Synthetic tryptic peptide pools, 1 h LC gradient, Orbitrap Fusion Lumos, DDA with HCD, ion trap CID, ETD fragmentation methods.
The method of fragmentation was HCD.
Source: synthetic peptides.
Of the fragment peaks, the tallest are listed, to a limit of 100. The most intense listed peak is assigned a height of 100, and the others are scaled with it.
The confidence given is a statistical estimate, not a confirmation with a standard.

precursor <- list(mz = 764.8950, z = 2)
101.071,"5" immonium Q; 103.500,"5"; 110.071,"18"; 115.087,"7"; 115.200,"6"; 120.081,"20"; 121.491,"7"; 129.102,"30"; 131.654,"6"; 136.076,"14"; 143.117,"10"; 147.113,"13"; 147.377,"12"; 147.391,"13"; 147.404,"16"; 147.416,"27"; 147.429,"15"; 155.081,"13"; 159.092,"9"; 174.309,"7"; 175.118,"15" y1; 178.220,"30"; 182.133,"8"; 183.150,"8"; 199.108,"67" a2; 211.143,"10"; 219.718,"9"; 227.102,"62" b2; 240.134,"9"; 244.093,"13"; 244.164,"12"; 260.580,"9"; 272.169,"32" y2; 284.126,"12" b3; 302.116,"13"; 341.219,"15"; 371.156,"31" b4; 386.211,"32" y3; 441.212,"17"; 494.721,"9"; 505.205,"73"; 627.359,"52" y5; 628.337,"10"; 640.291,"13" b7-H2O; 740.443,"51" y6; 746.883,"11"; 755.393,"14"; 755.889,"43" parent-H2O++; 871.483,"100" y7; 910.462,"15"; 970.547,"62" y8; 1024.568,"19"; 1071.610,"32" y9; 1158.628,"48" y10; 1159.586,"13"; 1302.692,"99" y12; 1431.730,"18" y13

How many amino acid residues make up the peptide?
Residues: 14.

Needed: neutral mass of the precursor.
Multiplying (m/z − 1.00728) by 2 gives a neutral mass of 1527.775 Da.

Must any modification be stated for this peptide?
No, none.

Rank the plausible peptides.
PEGSSTVMLQLNPR - 99%

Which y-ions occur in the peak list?
y1, y2, y3, y5, y6, y7, y8, y9, y10, y12 and y13.

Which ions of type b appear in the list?
b2, b3 and b4.